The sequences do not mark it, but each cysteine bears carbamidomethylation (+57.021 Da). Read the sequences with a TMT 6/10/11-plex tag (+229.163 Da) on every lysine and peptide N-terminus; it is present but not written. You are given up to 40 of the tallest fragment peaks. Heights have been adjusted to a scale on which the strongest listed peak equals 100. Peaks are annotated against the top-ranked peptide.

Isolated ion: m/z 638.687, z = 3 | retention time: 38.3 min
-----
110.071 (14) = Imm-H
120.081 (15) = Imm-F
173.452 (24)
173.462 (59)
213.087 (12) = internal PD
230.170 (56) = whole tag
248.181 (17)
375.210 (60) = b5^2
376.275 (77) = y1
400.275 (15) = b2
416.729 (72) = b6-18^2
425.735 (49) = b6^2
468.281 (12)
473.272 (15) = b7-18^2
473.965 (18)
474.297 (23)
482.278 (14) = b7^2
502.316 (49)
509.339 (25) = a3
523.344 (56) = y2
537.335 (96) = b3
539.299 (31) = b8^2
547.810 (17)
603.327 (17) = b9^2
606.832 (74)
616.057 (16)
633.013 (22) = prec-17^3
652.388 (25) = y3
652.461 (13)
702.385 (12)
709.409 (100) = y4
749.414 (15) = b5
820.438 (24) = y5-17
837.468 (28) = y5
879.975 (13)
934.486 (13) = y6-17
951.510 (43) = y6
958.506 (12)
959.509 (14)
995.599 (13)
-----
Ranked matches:
1) LGHPDTLNQGEFK: 99%
Mods: only the fixed ones; Monoisotopic mass: 1913.0413 Da; Share of listed intensity explained: 70%; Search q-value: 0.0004; Protein: Protein S100-A9 (S100A9, P06702); Position in protein: 26-38; Measured neutral mass: 1913.039 Da; Order not shown by the fragments: L1-G2, P4-D5

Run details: Origin (species): Homo sapiens. Sample conditions: material: sperm from semen; clinical group: normal. Protease: trypsin. The measurements used Orbitrap Fusion as the mass spectrometer and HCD for fragmentation.